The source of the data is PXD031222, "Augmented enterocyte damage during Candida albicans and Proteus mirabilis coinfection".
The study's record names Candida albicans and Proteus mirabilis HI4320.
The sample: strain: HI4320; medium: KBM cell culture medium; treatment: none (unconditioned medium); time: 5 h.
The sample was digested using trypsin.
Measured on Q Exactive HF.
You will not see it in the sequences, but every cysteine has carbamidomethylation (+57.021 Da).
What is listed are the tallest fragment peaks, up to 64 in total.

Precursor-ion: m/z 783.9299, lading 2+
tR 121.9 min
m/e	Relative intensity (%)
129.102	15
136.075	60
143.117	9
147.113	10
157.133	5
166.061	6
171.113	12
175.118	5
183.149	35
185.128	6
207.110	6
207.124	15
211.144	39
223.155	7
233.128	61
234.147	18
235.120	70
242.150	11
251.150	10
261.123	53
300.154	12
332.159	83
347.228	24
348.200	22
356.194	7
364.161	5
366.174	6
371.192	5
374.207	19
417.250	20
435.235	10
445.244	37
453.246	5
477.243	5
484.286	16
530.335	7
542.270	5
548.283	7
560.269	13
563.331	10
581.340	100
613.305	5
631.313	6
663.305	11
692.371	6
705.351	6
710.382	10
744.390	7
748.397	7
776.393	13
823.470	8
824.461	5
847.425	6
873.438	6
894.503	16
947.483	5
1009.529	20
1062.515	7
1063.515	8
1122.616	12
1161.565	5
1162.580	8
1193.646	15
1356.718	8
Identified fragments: y1 +K (147.113), y2 +S (234.147), y3 +I (347.228), y4 +H (484.286), y5 +P (581.340), y6 +E (710.382), y7 +L (823.470), y8 +A (894.503), y9 +D (1009.529), y10 +L (1122.616), y11 +A (1193.646), y12 +Y (1356.718), b2 +LP (211.144), b3 +Y (374.207), b4 +A (445.244), b7 +LDA (744.390), y1-H2O (129.102), y5-H2O (563.331), y6-H2O (692.371), b3-H2O (356.194), a2 (183.149), a4 (417.250), internal AL-CO (157.133), internal AL (185.128), internal PH-CO (207.124), internal HI-CO (223.155), internal PY-CO (233.128), internal PH (235.120), internal HI (251.150), internal PY (261.123), internal ALD (300.154), internal PYA (332.159), internal PHI (348.200), internal EPH (364.161), internal ALDA (371.192), internal PHIS (435.235), internal LEPH (477.243), internal PYALD (560.269), Y immonium (136.075)
Call: LPYALDALEPHISK
Certainty: firm
Calculated monoisotopic mass: 1565.8453 Da; Precursor mass error: -0.1 ppm; Explained intensity: 84%; Bonds covered: 12 of 13; Source protein: Superoxide dismutase (sodB, B4EWM7); Location: 8-21; Species: Proteus mirabilis; Measured neutral mass: 1565.845 Da